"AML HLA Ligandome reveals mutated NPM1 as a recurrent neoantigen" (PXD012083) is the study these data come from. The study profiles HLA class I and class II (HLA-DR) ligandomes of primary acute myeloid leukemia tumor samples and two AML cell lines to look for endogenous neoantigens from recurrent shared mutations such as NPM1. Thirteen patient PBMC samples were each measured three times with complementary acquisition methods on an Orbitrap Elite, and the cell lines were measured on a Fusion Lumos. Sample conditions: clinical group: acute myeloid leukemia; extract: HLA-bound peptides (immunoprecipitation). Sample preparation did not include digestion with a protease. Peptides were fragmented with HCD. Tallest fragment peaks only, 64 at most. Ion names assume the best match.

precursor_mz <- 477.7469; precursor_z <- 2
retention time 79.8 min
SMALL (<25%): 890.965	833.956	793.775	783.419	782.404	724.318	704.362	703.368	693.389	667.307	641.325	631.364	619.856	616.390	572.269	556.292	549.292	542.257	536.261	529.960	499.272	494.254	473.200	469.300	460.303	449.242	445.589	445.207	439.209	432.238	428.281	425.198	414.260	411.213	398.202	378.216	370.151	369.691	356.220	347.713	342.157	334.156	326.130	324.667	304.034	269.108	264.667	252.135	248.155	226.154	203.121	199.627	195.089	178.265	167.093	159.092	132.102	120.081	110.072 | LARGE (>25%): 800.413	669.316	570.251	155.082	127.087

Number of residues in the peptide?
9 amino acid residues.

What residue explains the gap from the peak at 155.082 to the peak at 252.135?
With a residue mass of 97.053, proline (P) matches the gap of 97.053.

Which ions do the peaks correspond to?
y1+ +L (132.102), y4+ +HMV (499.272), y5+ +G (556.292), y6+ +F (703.368), y7+ +P (800.413), y8++ +P (449.242), b2+ +GP (155.082), b3+ +P (252.135), b7+ (724.318), a2+ (127.087), internal-GH-CO (167.093), internal-GH (195.089), internal-HM (269.108), internal-GHM (326.130), internal-FGH (342.157), internal-GHMV (425.198), internal-PFGH (439.209), internal-FGHM (473.200), internal-PPFGH (536.261), internal-PFGHM (570.251), internal-PPFGHM (667.307), internal-PFGHMV (669.316), imm H (110.072), imm F (120.081)

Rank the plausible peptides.
GPPFGHMVL, almost certain